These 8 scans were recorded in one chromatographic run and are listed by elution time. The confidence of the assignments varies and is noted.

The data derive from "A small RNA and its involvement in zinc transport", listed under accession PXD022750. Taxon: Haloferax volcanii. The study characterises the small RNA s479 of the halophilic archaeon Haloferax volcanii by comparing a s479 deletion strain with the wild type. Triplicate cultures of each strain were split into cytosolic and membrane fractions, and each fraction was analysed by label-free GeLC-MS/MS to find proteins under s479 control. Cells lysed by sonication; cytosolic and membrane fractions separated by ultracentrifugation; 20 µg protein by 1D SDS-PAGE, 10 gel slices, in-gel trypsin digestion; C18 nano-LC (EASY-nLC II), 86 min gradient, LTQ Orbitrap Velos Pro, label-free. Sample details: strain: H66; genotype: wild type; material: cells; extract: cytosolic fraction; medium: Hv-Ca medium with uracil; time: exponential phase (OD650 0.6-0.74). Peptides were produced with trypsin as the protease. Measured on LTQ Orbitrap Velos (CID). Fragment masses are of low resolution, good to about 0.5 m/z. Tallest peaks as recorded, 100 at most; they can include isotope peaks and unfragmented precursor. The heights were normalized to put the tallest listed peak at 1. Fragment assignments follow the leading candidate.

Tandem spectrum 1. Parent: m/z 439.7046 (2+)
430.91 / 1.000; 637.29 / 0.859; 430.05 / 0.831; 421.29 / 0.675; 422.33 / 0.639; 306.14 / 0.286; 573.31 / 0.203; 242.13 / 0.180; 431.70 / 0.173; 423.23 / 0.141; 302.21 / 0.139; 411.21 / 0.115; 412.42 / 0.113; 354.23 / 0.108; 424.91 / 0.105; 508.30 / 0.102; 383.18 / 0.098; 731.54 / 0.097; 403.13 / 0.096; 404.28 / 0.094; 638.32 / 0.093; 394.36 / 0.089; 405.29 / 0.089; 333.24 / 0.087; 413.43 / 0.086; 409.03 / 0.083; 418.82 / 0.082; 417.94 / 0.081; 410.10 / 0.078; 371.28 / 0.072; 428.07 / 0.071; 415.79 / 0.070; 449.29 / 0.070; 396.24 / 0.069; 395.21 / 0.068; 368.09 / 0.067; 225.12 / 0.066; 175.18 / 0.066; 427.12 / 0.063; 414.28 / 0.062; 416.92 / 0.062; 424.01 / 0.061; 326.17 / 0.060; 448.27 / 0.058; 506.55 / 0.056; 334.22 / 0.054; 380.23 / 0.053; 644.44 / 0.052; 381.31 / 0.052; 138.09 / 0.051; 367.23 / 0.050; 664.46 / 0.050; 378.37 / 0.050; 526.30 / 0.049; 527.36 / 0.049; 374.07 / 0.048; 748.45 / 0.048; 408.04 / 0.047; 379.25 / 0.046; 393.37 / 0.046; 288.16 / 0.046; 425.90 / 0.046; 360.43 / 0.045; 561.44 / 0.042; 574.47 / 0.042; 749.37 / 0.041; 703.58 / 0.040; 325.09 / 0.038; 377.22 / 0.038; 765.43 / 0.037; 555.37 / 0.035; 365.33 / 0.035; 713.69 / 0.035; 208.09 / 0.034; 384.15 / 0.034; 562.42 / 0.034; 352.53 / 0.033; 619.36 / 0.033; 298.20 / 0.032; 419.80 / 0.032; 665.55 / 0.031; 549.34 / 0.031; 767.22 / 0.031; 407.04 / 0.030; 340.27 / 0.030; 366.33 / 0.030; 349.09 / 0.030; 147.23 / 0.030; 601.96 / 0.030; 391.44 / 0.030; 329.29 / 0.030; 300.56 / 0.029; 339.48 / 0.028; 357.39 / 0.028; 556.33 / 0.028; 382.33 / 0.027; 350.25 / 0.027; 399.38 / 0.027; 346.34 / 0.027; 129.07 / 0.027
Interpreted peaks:
y(1): 175.18
y(2): 306.14
y(3): 421.29
y(4): 508.30
y(5): 637.29
y(6): 765.43
y(6)^2: 383.18
b(2): 242.13
b(3): 371.28
b(5): 573.31
y(3)-H2O: 403.13
b(2)-NH3: 225.12
b(3)-NH3: 354.23
b(5)-H2O: 555.37
p-H2O^2: 430.91
b(5) isotope: 574.47
y(5) isotope: 638.32
Leading candidate: IQESDMR
Chance of being right: 99%
Elemental formula: C34H59N11O14S; Residues whose order the peaks leave open: none

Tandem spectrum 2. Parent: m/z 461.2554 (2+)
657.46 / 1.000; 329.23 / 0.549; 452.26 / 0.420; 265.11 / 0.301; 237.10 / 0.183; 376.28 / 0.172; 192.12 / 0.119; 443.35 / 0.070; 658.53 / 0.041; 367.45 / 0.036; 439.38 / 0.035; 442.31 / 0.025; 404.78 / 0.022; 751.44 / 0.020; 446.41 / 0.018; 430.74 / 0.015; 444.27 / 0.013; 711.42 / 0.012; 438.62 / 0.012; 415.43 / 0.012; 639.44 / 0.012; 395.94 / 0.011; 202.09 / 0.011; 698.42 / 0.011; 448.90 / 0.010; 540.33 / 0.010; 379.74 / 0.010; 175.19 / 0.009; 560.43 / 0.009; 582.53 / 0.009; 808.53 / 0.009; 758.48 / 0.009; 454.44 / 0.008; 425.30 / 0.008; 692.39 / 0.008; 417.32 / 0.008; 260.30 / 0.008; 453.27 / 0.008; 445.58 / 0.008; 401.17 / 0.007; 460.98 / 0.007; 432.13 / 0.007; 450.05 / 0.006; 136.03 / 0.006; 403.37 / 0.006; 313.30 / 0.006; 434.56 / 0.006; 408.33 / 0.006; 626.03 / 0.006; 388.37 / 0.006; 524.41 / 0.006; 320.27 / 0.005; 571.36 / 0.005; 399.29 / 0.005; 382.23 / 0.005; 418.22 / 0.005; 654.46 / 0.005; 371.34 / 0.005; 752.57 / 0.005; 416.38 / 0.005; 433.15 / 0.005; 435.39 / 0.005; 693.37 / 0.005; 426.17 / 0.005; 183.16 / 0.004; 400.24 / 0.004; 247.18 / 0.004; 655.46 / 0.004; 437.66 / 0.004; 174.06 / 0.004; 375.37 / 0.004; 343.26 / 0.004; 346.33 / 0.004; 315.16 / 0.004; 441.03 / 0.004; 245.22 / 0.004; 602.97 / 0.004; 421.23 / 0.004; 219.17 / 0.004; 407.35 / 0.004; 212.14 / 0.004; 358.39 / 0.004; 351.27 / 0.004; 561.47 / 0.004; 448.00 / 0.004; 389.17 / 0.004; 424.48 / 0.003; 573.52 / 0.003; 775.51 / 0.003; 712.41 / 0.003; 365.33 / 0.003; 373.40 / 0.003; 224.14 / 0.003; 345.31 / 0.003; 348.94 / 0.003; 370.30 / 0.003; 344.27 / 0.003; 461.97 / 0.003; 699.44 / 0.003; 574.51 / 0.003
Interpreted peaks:
y(6): 657.46
y(6)^2: 329.23
b(2): 265.11
y(4)-NH3: 442.31
a(2): 237.10
p-H2O^2: 452.26
y(6) isotope: 658.53
Leading candidate: YTPTAQLK
Chance of being right: 60%

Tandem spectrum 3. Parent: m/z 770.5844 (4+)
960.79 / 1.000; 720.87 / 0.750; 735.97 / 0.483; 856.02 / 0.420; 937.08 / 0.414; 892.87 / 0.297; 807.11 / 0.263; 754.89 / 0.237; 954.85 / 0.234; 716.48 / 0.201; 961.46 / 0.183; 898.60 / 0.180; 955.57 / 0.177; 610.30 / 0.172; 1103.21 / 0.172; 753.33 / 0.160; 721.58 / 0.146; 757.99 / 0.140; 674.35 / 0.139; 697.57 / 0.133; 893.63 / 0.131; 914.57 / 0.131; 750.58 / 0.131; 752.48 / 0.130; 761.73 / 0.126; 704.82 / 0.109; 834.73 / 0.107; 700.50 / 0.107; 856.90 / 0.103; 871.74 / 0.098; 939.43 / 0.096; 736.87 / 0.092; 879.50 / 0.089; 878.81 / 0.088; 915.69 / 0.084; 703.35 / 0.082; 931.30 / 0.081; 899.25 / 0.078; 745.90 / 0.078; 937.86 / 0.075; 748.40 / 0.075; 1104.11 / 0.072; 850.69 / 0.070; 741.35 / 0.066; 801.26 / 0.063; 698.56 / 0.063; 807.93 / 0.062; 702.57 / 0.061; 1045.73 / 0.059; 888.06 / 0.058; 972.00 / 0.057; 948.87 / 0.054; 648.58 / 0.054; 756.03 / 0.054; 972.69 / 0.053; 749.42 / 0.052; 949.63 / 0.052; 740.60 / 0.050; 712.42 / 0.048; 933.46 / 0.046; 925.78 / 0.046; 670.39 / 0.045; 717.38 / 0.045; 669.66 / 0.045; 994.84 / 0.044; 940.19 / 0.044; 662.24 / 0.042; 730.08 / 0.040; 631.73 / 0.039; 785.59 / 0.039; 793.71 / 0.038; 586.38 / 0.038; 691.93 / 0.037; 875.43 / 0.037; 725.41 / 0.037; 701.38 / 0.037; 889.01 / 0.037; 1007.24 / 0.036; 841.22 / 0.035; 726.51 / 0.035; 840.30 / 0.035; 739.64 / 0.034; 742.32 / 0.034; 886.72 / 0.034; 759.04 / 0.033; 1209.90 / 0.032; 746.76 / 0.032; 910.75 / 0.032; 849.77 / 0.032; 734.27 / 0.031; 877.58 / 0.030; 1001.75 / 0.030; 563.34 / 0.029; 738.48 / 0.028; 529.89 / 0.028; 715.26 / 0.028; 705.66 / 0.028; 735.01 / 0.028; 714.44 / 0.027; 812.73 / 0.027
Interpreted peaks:
y(5): 563.34
y(12)^2: 700.50
y(15)^2: 878.81
y(16)^2: 914.57
y(16)^3: 610.30
y(18)^3: 697.57
y(19)^2: 1103.21
y(19)^3: 735.97
y(22)^3: 856.02
y(23)^3: 898.60
y(24)^3: 937.08
y(25)^3: 960.79
b(6): 662.24
b(8): 875.43
Leading candidate: AEADQM[Oxidation]NVDM[Oxidation]DAGNWHFLRPADESEAK
Chance of being right: 99%
Elemental formula: C128H191N37O48S2; Residues whose order the peaks leave open: A1-E2, N7-V8, M10-D11, G13-W15, H16-D22, E23-K27

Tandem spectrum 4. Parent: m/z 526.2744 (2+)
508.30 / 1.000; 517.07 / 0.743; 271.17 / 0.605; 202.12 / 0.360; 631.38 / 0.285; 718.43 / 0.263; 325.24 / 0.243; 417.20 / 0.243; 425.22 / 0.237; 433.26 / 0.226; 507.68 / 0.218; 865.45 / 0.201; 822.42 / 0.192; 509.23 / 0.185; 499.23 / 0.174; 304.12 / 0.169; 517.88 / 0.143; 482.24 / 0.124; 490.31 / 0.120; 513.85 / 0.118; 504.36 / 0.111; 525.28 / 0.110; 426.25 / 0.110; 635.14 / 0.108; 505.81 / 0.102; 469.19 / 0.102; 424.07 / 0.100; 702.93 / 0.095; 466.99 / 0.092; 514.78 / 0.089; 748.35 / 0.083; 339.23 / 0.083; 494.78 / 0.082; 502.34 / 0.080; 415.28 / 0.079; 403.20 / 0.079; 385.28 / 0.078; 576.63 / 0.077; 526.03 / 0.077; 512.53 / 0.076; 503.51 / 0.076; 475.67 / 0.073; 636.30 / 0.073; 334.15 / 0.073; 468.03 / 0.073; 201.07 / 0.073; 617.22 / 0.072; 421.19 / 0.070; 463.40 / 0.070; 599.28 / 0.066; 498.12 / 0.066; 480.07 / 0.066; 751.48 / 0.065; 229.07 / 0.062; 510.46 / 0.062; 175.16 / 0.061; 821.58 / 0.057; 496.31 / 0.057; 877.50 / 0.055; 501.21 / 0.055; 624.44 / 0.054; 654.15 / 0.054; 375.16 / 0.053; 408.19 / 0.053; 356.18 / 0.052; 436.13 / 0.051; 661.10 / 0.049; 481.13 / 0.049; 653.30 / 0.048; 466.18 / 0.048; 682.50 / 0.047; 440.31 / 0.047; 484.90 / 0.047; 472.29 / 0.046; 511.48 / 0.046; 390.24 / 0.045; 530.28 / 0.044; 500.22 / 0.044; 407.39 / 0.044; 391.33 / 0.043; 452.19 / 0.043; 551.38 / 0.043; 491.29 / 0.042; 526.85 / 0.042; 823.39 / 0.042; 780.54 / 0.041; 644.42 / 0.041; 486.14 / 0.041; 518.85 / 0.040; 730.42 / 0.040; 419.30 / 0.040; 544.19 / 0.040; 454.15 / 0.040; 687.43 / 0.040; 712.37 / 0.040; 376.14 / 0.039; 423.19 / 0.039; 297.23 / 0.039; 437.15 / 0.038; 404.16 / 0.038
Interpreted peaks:
y(1): 175.16
y(2): 304.12
y(3): 417.20
y(4): 530.28
y(5): 631.38
y(6): 718.43
y(7): 865.45
y(7)^2: 433.26
b(3): 334.15
b(4): 421.19
b(6): 635.14
b(7): 748.35
b(8): 877.50
b(4)-H2O: 403.20
b(6)-H2O: 617.22
b(7)-H2O: 730.42
p-H2O^2: 517.07
Leading candidate: ADFSTLLER
Chance of being right: 99%
Elemental formula: C46H74N12O16; Residues whose order the peaks leave open: A1-D2

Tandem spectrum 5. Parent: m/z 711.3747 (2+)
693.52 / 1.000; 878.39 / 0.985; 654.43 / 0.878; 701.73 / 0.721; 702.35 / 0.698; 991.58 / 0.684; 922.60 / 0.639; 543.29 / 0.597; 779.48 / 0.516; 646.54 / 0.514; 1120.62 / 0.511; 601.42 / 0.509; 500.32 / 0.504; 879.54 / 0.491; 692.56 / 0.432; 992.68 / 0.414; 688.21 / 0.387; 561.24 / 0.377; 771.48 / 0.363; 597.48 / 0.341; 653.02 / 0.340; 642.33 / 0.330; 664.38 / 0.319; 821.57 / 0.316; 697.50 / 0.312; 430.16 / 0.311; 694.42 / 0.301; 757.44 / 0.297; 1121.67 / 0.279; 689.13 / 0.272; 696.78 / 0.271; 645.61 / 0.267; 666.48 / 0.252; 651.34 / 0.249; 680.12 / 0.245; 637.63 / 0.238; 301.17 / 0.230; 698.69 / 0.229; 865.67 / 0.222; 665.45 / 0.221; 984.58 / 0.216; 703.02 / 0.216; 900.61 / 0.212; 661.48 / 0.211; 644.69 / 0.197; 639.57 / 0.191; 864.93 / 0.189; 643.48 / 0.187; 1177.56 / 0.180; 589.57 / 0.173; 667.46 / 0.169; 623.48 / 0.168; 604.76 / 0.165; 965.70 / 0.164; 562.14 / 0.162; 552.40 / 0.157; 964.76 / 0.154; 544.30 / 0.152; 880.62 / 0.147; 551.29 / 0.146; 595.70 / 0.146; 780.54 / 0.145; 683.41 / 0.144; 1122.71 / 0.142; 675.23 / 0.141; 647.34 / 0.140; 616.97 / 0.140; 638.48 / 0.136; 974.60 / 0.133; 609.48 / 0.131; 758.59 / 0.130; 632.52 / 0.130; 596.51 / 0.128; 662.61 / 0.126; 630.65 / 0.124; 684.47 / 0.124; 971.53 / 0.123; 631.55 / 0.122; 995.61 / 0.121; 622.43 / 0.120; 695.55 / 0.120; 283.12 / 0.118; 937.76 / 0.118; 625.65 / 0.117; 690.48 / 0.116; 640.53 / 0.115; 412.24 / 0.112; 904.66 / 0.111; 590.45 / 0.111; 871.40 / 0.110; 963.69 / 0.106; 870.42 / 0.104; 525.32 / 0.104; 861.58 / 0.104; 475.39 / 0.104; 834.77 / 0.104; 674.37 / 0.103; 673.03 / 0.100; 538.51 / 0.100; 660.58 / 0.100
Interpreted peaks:
y(4): 500.32
y(5): 601.42
y(7): 771.48
y(8): 900.61
y(9): 971.53
y(11)^2: 609.48
b(6): 651.34
b(8): 821.57
b(9): 922.60
p-H2O^2: 702.35
Leading candidate: GFVFAEGLTPVER
Chance of being right: 90%
Elemental formula: C66H100N16O19; Residues whose order the peaks leave open: G1-F2, V3-F4, G7-L8, P10-R13

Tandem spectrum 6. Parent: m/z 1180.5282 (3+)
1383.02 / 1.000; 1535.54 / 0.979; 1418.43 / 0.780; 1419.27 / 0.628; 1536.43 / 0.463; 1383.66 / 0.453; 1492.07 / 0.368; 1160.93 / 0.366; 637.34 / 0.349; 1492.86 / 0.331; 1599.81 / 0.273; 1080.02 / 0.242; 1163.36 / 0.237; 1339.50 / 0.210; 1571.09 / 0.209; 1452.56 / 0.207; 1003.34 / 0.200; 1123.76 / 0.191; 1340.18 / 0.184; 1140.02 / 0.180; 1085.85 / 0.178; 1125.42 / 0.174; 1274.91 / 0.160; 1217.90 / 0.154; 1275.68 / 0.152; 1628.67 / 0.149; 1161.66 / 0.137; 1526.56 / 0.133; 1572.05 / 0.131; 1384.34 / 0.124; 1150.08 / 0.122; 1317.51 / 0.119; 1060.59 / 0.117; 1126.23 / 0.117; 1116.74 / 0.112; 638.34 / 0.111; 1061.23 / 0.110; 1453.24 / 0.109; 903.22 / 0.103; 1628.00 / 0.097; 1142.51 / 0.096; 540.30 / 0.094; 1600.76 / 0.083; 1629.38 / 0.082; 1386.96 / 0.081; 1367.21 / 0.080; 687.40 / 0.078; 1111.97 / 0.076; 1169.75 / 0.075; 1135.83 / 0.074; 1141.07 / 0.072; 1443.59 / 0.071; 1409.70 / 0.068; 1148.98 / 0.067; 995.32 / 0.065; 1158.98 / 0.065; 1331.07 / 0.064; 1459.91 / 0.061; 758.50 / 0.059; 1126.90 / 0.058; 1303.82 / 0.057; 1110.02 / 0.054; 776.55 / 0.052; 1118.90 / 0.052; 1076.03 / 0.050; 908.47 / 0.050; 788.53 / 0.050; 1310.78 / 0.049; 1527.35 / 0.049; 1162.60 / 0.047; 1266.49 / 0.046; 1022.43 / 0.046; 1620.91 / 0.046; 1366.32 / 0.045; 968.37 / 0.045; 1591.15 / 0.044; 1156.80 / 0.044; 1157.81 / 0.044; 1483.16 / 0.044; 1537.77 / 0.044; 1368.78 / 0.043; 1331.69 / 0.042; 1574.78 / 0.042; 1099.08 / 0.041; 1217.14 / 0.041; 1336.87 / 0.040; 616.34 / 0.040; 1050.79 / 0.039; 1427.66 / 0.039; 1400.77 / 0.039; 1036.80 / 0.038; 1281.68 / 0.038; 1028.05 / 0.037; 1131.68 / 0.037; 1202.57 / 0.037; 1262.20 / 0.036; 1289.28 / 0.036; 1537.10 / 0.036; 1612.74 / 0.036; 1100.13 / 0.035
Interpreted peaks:
y(4): 540.30
y(5): 637.34
y(8): 908.47
y(12): 1303.82
y(13): 1459.91
y(14): 1574.78
y(16)^2: 903.22
y(18)^2: 1003.34
y(19)^2: 1060.59
y(20)^2: 1125.42
y(21)^2: 1160.93
y(22)^2: 1217.14
y(23)^2: 1274.91
y(24)^2: 1339.50
y(25)^2: 1383.02
y(26)^2: 1418.43
y(27)^2: 1492.07
y(29)^2: 1571.09
y(31)^2: 1628.00
y(31)^3: 1085.85
y(33)^3: 1142.51
b(9): 776.55
b(27)^2: 1366.32
b(29)^2: 1452.56
b(8)-H2O: 687.40
b(13)-H2O: 1202.57
y(28)^2 or b(16): 1535.54
y(5) isotope: 638.34
Leading candidate: DGLGGASFASEDLAEDAETEDRPAVQVGDPYTEK
Chance of being right: 90%
Elemental formula: C149H227N39O61; Residues whose order the peaks leave open: G2-L3, A6-S7, A17-E18, T19-E20, P23-Q26, G28-D29, Y31-K34

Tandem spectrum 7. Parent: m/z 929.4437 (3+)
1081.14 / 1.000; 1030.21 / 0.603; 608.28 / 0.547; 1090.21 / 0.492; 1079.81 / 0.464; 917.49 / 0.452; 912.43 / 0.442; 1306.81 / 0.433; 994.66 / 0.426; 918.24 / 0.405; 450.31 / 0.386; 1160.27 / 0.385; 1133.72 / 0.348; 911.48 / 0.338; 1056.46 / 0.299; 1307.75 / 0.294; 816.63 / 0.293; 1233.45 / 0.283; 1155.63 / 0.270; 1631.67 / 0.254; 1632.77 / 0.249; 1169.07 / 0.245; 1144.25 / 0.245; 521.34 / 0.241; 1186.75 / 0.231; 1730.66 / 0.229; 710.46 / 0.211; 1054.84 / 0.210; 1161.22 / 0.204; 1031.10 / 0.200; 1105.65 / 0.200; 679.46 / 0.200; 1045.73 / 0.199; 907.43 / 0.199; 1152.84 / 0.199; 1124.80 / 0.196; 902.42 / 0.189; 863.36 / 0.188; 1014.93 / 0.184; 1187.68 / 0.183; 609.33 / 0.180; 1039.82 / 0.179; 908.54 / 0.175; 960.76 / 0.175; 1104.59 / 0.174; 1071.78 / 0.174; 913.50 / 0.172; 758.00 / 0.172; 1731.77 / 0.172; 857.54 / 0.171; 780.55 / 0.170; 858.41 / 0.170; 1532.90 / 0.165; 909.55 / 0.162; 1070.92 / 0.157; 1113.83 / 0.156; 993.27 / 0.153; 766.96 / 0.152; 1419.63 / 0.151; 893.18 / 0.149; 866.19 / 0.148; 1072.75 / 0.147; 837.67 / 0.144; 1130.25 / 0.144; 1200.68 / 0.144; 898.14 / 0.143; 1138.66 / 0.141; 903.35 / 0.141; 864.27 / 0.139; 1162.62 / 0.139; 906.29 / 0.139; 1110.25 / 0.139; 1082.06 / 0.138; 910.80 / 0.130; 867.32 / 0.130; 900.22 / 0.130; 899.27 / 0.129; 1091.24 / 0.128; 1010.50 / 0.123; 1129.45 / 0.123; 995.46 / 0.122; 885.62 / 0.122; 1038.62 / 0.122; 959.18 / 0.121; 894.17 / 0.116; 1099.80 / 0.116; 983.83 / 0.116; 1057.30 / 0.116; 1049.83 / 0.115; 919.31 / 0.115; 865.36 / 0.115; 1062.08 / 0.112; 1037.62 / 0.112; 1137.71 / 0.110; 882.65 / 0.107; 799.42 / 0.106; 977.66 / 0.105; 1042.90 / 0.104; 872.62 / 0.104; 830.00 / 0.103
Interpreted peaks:
y(3): 450.31
y(4): 521.34
y(5): 608.28
y(6): 679.46
y(7): 780.55
y(9): 1056.46
y(10): 1155.63
b(10): 1104.59
b(13): 1419.63
b(13)^2: 710.46
b(14)^2: 766.96
b(15): 1631.67
b(15)^2: 816.63
b(16)^2: 866.19
b(20)^2: 1090.21
b(21)^2: 1133.72
b(22)^2: 1169.07
b(24)^2: 1306.81
b(20)-H2O^2: 1081.14
b(22)-H2O^2: 1160.27
y(5) isotope: 609.33
y(9) isotope: 1057.30
b(15) isotope: 1632.77
Leading candidate: QEVADFLDSVDEALVVEM[Oxidation]TASAQFR
Chance of being right: 90%
Elemental formula: C120H188N30O44S; Residues whose order the peaks leave open: Q1-V10, D11-A13, E17-M18, Q23-F24

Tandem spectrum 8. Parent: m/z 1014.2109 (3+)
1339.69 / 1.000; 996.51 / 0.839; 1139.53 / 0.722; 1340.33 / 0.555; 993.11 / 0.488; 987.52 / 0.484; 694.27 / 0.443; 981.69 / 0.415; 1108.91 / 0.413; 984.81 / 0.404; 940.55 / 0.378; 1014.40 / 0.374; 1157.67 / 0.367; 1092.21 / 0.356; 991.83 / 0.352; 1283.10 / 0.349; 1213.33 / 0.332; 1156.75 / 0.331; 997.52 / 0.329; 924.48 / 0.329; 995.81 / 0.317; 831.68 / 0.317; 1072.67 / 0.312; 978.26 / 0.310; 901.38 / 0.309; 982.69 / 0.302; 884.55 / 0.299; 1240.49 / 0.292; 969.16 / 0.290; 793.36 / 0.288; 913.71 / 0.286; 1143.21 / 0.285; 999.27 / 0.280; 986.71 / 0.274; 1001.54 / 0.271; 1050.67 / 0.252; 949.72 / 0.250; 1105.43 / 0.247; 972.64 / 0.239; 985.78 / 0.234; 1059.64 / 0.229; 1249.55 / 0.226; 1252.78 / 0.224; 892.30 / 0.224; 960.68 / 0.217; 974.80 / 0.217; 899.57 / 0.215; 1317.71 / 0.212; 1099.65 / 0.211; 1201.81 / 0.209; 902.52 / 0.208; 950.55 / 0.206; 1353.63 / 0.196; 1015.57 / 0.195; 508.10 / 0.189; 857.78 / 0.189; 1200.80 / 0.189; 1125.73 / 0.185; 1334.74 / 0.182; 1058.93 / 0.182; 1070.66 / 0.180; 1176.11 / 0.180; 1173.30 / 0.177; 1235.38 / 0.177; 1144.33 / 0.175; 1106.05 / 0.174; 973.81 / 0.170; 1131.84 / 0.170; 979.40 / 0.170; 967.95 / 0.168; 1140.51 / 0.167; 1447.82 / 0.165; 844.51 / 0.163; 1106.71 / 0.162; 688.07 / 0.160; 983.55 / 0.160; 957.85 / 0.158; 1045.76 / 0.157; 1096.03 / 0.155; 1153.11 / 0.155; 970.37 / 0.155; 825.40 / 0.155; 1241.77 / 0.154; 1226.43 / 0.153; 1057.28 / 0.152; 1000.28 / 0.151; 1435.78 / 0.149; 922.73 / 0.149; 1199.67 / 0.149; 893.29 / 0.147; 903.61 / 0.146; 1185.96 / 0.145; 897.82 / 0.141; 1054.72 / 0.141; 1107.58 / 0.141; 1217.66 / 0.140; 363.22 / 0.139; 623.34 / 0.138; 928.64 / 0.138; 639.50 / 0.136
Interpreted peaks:
y(3): 363.22
y(7): 831.68
y(10): 1072.67
y(17)^2: 901.38
y(19)^2: 987.52
y(22)^2: 1108.91
y(24)^2: 1200.80
b(9): 825.40
b(10): 924.48
b(11): 981.69
b(18)^2: 857.78
b(27)^2: 1283.10
b(28)^2: 1339.69
b(30)^2: 1447.82
y(10)-H2O: 1054.72
b(7)-H2O: 623.34
b(20)-H2O^2: 940.55
b(20)^2 or y(18)-H2O^2: 949.72
b(13) or y(11)-H2O: 1125.73
b(11) isotope: 982.69
Leading candidate: ALAGNDVAIVGSGDPNVYALAGLALEILESK
Chance of being right: 90%
Elemental formula: C135H222N34O45; Residues whose order the peaks leave open: A1-V7, A8-I9, G13-D14, P15-Y18, A19-A21, G22-A24, L25-I27, E29-S30